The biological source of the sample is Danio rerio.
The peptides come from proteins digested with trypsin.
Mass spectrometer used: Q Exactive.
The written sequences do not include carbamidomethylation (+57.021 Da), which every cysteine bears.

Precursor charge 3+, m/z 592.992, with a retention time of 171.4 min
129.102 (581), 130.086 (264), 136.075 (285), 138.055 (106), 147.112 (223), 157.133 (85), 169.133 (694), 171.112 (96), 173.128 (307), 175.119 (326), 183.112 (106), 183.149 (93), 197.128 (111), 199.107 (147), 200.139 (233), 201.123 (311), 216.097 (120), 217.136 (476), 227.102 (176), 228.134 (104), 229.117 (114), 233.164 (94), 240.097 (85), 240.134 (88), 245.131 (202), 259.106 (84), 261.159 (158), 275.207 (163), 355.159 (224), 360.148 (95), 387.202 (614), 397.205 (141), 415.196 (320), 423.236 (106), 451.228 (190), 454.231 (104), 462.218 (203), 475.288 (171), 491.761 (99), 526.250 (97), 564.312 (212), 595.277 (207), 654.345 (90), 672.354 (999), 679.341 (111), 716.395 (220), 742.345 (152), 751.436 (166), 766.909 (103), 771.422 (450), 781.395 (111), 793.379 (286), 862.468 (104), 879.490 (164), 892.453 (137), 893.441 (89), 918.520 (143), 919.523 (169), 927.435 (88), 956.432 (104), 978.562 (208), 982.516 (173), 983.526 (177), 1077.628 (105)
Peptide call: LMTPEQVVQYIAEKK (confidence 0.99)
Chemical formula: C80H133N19O24S
Monoisotopic mass: 1775.9492 Da
Share of listed intensity explained: 29%
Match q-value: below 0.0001
Order not shown by the fragments: L1-M2, P4-Q6, Y10-I11, A12-E13
Assigned peaks:
- 129.102: y1-18
- 130.086: y1-17
- 136.075: immonium Y
- 147.112: y1
- 217.136: a2
- 245.131: b2
- 275.207: y2
- 355.159: internal PEQ
- 454.231: internal PEQV
- 475.288: y4
- 716.395: y12^2+
- 751.436: y6
- 781.395: b7-18
- 862.468: y7-17
- 879.490: y7
- 978.562: y8
- 1077.628: y9